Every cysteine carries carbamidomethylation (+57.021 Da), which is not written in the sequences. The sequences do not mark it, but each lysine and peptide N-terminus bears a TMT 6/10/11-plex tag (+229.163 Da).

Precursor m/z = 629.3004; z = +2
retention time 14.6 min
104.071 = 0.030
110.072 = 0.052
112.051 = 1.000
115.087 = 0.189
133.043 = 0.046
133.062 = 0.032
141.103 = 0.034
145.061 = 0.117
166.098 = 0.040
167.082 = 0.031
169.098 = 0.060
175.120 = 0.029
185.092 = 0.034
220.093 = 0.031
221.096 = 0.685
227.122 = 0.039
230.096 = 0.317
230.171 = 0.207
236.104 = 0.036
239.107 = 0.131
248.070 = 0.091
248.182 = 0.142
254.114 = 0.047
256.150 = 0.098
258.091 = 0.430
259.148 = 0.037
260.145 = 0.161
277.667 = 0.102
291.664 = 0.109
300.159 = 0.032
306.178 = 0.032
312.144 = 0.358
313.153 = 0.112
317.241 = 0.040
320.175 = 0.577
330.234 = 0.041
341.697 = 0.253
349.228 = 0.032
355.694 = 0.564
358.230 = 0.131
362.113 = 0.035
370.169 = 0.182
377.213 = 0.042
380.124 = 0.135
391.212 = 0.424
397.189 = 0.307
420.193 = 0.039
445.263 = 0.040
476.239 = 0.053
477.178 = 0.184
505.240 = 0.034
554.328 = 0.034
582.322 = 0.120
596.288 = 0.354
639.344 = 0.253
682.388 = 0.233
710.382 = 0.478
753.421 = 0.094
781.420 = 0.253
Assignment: QSHGAAPCSGG (0.99)
Modifications: only the fixed ones
Molecular formula: C47[13C]4H81N16[15N]O18S
Matched intensity: 34%
Bonds covered: 9 of 10
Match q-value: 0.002
Specificity: one end was not made by the enzyme
Residues whose order the peaks leave open: none
Annotation: H immonium 110.072, C(cam) immonium 133.043, y2 133.062, y3 220.093, intact tag 230.171, a1 330.234, b5(2+) 355.694, b1 358.230, y4-H2O 362.113, y4 380.124, b6(2+) 391.212, b2 445.263, y5 477.178, a3 554.328, b3 582.322, b4 639.344, a5 682.388, b5 710.382, a6 753.421, b6 781.420

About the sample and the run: Digestion protease: trypsin. Instrument for these spectra: Q Exactive HF.